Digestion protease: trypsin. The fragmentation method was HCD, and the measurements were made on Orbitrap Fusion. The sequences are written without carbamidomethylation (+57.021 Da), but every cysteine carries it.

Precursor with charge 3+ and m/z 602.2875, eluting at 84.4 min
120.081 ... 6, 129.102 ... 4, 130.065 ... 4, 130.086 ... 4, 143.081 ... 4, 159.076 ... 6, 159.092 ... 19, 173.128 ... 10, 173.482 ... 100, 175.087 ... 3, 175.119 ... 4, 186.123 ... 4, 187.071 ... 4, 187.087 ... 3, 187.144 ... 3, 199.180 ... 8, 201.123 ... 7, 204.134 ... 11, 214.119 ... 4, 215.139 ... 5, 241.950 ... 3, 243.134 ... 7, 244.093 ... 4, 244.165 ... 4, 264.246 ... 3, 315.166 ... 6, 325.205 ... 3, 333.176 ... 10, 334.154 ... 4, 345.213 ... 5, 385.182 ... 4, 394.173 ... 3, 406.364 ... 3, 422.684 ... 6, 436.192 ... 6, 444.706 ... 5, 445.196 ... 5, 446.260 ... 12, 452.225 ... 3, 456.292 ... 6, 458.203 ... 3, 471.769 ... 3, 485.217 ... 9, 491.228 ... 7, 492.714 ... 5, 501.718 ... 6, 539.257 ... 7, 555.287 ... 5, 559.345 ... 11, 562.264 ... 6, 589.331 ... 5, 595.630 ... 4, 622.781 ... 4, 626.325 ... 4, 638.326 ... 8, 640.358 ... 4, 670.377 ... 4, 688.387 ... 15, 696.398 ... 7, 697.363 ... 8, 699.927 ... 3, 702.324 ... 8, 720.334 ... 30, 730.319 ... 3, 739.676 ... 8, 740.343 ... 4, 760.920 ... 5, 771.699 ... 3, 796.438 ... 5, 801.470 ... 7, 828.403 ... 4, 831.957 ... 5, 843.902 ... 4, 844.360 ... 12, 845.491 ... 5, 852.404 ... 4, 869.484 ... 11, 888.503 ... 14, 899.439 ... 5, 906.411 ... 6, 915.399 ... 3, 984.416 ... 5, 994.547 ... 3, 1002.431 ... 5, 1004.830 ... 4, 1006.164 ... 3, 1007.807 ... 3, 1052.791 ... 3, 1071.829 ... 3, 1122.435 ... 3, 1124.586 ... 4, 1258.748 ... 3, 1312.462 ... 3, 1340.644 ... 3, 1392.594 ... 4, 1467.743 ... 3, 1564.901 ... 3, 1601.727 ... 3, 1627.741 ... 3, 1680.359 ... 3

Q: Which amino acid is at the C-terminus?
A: Lysine (K).

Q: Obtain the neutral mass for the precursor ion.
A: Result 1803.841 Da; calc: (m/z − 1.00728) × 3.

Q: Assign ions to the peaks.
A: 244.17 [y2 +PK] | 491.23 [y4 +SC] | 562.26 [y5 +A] | 720.33 [y7 +GT] | 906.41 [y8 +W] | 385.18 [b5] | 555.29 [b7 +AV] | 626.33 [b8 +A] | 697.36 [b9 +A] | 828.40 [b10 +M] | 899.44 [b11 +A] | 129.10 [y1-H2O] | 130.09 [y1-NH3] | 702.32 [y7-H2O] | 444.71 [y8-H2O²⁺] | 445.20 [y8-NH3²⁺] | 159.09 [imm. W]

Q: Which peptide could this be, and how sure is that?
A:
1. AGGAQAVAAMAWGTASCPK, probability 0.99
Looks chimeric with: M[Oxidation]SHISTGGGASLELLEGK/3 at m/z 601.64, with 204.13 [y2] | 333.18 [y3] | 446.26 [y4] | 485.22 [b4] | 559.35 [y5] | 688.39 [y6] | 730.32 [b7] | 801.47 [y7] | 844.36 [b9] | 888.50 [y8] | 915.40 [b10] | 1002.43 [b11]